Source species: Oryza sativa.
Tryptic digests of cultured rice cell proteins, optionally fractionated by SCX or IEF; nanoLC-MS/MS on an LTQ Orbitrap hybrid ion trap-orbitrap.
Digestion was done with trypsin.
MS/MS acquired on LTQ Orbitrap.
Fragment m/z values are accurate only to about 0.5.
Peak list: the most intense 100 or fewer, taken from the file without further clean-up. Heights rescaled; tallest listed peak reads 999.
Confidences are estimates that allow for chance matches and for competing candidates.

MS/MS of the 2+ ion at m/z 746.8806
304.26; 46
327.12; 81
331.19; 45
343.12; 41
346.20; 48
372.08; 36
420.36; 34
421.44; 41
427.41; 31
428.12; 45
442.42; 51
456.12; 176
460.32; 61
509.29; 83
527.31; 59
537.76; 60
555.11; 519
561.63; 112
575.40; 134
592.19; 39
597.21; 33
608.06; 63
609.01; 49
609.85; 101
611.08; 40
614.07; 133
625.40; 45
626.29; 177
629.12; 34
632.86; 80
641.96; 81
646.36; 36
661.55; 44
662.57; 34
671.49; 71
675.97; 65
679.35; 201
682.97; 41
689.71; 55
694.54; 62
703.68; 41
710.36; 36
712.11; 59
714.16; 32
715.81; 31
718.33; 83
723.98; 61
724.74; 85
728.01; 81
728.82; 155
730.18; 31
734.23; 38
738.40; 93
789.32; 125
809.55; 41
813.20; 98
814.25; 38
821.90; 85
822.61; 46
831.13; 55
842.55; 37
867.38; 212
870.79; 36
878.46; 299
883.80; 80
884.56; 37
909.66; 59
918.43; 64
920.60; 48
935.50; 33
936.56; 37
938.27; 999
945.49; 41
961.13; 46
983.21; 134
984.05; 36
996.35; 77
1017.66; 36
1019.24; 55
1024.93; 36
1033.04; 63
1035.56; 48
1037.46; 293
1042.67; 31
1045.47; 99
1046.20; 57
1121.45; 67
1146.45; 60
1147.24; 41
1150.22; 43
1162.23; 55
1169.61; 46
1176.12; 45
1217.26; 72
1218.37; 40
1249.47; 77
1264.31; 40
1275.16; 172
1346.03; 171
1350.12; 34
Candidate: DINLVAEYDELAK
How sure: 0.99
Theoretical neutral mass: 1491.7457 Da | Precursor error: +0.6 ppm | Share of listed intensity explained: 34% | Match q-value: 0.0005 | Protein match: Os01g0649000 protein (Os01g0649000, A2ZW03) | Protein positions: 331-343 | Protein's organism: Oryza sativa | Order not shown by the fragments: D1-I2, E7-Y8, L11-K13
Labelled peaks: 938.27 y8, 555.11 b5, 1037.46 y9, 867.38 y7, 626.29 b6, 456.12 b4, 575.40 y5, 632.86 y11(2+), 918.43 b8, 460.32 y4, 527.31 a5, 331.19 y3, 428.12 a4, 343.12 b3